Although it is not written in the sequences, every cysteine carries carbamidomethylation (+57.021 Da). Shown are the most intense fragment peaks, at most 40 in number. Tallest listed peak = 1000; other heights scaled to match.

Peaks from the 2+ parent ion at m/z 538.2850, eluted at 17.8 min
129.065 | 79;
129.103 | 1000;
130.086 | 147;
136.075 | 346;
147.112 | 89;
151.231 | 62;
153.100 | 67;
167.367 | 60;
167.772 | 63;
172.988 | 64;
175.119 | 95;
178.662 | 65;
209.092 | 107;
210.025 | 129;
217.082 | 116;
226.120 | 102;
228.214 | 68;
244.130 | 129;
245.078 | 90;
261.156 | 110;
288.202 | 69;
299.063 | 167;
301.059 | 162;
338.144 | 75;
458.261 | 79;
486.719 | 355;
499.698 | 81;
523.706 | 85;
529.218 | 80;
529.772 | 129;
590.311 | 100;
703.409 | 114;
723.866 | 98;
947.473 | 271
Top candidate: KDEISELNK (high)
Molecular formula: C45H78N12O18
Precursor error: -0.2 ppm
Explained intensity: 45%
Backbone bonds with an ion: 6 of 8
Order taken from the database: S5-L7
Annotated peaks: 147.112 [y1]; 261.156 [y2]; 590.311 [y5]; 703.409 [y6]; 947.473 [y8]; 244.130 [b2]; 129.103 [y1-H2O]; 130.086 [y1-NH3]; 226.120 [b2-H2O]; 529.772 [precursor-NH3++]

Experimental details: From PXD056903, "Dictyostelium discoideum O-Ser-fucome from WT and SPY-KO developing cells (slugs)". Sample source (organism): Dictyostelium discoideum. O-fucosylated proteins of Dictyostelium discoideum slugs were captured by immunoprecipitation with anti-O-Ser-fucose antibodies. Wild-type AX3 was compared with a spy knockout lacking the O-fucosyltransferase, using three biological replicates with three technical replicates each. Conditions of this sample: strain: AX3; genotype: wild type; treatment: immunoprecipitation with anti-O-Ser-fucose antibody; extract: anti-FOS immunoprecipitate. The protease used was trypsin. Data were collected with HCD fragmentation on Q Exactive Plus.